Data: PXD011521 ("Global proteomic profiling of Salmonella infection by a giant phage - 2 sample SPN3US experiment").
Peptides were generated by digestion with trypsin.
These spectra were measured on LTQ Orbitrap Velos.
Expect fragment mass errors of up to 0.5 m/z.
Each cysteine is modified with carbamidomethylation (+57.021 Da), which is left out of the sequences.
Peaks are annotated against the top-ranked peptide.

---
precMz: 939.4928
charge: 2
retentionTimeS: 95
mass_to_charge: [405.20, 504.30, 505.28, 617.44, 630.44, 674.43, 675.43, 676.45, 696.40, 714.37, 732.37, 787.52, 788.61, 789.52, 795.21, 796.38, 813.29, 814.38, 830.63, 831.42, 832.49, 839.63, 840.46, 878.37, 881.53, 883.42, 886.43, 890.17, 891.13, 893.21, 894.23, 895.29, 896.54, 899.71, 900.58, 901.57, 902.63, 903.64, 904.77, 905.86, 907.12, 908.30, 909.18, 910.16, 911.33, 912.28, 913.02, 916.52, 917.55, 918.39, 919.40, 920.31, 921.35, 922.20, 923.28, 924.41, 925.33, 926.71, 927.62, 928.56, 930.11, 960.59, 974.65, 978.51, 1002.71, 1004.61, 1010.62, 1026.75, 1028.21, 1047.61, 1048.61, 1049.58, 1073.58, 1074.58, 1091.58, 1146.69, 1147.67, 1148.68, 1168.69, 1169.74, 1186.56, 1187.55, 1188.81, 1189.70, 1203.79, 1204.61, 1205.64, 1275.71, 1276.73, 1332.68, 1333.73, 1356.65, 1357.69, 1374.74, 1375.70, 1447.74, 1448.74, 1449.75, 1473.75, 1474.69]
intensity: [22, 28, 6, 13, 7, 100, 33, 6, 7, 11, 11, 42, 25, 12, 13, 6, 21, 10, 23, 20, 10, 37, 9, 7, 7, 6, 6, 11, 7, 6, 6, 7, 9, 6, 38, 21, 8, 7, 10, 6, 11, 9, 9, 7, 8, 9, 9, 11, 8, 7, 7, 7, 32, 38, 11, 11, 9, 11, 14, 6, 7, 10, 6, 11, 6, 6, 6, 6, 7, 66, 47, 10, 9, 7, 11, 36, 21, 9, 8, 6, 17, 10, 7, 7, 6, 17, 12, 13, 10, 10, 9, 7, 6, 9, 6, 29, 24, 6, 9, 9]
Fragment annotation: y3 at 405.20, y4 at 504.30, y4 isotope at 505.28, y5 at 617.44, y6 at 674.43, y6 isotope at 675.43, b7-H2O at 714.37, b7 at 732.37, y7 at 787.52, y7 isotope at 788.61, b8-H2O at 813.29, y15++ at 839.63, y16++ at 890.17, y8 at 900.58, y8 isotope at 901.57, b9 at 978.51, y9 at 1047.61, y9 isotope at 1048.61, b10-H2O at 1073.58, b10 at 1091.58, y10 at 1146.69, y10 isotope at 1147.67, b11-H2O at 1186.56, b11-H2O isotope at 1187.55, b11 at 1204.61, b11 isotope at 1205.64, y11 at 1275.71, y11 isotope at 1276.73, y12 at 1332.68, y12 isotope at 1333.73, b13-H2O at 1356.65, b13 at 1374.74, b13 isotope at 1375.70, y13 at 1447.74, y13 isotope at 1448.74, b14 at 1473.75, b14 isotope at 1474.69
ID: VTTEN[Deamidated]GEVFLLGLVTER
Match confidence: fairly confident, 95%
Error: -3.8 ppm | Cleavages seen: 13 of 16 | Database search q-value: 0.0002